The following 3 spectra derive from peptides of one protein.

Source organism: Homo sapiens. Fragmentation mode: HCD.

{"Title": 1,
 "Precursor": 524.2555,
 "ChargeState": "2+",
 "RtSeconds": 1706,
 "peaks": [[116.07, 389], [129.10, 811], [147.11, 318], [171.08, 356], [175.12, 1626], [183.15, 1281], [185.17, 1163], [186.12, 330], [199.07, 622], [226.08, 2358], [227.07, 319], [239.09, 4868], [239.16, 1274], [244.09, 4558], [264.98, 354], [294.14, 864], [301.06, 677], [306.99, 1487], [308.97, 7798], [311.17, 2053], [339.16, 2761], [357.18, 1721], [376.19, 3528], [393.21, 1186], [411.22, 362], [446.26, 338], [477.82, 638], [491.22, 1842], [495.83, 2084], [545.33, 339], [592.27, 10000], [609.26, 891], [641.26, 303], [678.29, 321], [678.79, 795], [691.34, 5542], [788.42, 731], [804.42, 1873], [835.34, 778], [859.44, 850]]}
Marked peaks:
| m/z | ion |
|---|---|
| 175.12 | y_1 |
| 376.19 | y_3 |
| 491.22 | y_4 |
| 592.27 | y_5 |
| 691.34 | y_6 |
| 804.42 | y_7 |
| 244.09 | b_2 |
| 357.18 | b_3 |
| 226.08 | b_2-H2O |
| 227.07 | b_2-NH3 |
| 339.16 | b_3-H2O |
Candidates, best first:
- ENLVTDSNR [confident, 99%]

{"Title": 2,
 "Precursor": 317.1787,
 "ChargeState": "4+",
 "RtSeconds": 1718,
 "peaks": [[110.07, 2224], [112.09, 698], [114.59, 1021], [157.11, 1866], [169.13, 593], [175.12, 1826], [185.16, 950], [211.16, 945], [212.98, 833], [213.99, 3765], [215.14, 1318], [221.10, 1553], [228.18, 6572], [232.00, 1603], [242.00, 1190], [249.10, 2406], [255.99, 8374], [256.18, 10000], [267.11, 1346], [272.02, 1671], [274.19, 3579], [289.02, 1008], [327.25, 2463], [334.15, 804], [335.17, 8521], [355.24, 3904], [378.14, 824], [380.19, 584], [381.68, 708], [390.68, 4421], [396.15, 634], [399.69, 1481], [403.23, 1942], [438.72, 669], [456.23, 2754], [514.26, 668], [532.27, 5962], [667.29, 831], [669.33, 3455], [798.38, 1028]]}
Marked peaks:
| m/z | ion |
|---|---|
| 175.12 | y_1 |
| 274.19 | y_2 |
| 403.23 | y_3 |
| 532.27 | y_4 |
| 669.33 | y_5 |
| 335.17 | y_5++ |
| 798.38 | y_6 |
| 399.69 | y_6++ |
| 456.23 | y_7++ |
| 256.18 | b_2 |
| 355.24 | b_3 |
| 157.11 | y_1-H2O |
| 514.26 | y_4-H2O |
| 390.68 | y_6-H2O++ |
| 228.18 | a_2 |
| 327.25 | a_3 |
| 249.10 | int(EH-H2O) |
| 267.11 | int(EH) |
| 378.14 | int(EHE-H2O) |
| 380.19 | int(LEH) |
| 396.15 | int(EHE) |
| 110.07 | Imm-H |
| 112.09 | Imm-R-NH3 |
Candidates, best first:
- RVVLEHEEVR [confident, 99%]

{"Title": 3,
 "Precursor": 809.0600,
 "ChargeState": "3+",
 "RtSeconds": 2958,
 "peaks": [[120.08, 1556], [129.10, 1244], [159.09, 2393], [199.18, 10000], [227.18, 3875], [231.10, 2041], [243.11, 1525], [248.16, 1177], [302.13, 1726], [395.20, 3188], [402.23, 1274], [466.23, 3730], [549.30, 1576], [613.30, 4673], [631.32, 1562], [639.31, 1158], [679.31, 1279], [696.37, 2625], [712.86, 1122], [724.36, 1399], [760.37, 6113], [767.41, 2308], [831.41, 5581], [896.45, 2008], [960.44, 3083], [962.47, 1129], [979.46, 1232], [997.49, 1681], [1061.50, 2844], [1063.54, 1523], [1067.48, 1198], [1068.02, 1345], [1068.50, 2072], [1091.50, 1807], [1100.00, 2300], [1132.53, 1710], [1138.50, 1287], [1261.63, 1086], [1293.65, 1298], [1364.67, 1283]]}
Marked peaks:
| m/z | ion |
|---|---|
| 248.16 | y_2 |
| 395.20 | y_3 |
| 466.23 | y_4 |
| 613.30 | y_5 |
| 760.37 | y_6 |
| 831.41 | y_7 |
| 960.44 | y_8 |
| 1061.50 | y_9 |
| 1132.53 | y_10 |
| 1100.00 | y_20++ |
| 227.18 | b_2 |
| 1293.65 | b_12 |
| 1364.67 | b_13 |
| 129.10 | y_1-H2O |
| 402.23 | y_4-CH4SO |
| 549.30 | y_5-CH4SO |
| 696.37 | y_6-CH4SO |
| 767.41 | y_7-CH4SO |
| 896.45 | y_8-CH4SO |
| 1091.50 | y_20-NH3++ |
| 724.36 | b_14-H2O++ |
| 199.18 | a_2 |
| 231.10 | int(TE) |
| 243.11 | int(NQ) |
| 302.13 | int(TEA) |
| 120.08 | Imm-F |
Candidates, best first:
- LINQGEHLGTTEATEAFFAM(+15.99)TK [confident, 99%]

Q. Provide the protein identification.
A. Coatomer subunit gamma-1 (COPG1, Q9Y678).

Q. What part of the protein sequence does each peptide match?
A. LINQGEHLGTTEATEAFFAMTK (54-75), ENLVTDSNR (330-338), RVVLEHEEVR (479-488).

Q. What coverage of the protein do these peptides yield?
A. In residues: 41 of 874, or 5%.